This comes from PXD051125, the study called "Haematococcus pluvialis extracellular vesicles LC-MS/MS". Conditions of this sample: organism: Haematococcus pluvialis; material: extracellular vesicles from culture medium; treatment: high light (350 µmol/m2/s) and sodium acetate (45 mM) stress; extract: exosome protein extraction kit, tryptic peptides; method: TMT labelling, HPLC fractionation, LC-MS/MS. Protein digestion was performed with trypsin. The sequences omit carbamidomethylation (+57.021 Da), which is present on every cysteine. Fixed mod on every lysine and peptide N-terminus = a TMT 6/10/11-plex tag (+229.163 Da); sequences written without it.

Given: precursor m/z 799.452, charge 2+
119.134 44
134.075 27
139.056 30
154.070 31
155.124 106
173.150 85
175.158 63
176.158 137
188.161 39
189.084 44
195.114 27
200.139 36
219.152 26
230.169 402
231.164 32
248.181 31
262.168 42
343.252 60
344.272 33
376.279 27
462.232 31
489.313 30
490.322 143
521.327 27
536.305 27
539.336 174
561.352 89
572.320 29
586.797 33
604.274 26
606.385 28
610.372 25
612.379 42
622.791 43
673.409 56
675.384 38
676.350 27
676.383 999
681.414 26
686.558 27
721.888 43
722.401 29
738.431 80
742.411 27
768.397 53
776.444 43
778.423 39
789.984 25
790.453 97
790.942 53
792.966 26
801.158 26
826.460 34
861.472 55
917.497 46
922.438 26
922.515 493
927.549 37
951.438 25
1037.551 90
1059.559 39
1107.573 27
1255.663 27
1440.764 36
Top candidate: LFADPSGAAYK
Confidence: 99%
Next best: none in contention
Intensity explained: 61% | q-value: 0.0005 | Precursor neutral mass: 1596.889 Da | Residues whose order the peaks leave open: P5-S6
Peak assignments: 230.169 cleaved tag; 343.252 b1; 376.279 y1; 490.322 b2; 521.327 y2-H2O; 539.336 y2; 561.352 b3; 610.372 y3; 676.383 b4; 681.414 y4; 738.431 y5; 790.453 parent-H2O²⁺; 790.942 parent-NH3²⁺; 917.497 b7; 922.515 y7; 1037.551 y8; 1059.559 b9; 1255.663 y10